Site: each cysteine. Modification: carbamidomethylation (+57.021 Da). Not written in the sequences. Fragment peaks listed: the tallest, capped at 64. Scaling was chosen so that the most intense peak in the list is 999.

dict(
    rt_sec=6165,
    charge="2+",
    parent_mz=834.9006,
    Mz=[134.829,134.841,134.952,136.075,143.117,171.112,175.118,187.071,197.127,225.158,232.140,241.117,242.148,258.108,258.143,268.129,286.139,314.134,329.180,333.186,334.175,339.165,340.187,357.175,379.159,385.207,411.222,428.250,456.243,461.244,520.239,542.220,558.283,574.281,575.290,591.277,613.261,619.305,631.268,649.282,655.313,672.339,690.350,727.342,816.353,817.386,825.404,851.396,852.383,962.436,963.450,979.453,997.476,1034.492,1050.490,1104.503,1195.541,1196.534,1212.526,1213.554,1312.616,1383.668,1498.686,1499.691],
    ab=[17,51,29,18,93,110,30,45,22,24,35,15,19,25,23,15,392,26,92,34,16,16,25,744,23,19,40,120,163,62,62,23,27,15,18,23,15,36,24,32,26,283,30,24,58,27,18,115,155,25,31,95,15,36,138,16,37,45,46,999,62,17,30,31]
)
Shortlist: unidentified
Measured neutral mass: 1667.787 Da

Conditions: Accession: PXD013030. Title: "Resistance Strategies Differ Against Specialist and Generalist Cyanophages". The sample: organism: Synechococcus; treatment: cyanophage infection. For digestion, trypsin was used. For these measurements the instrument was Q Exactive and fragmentation was done by HCD.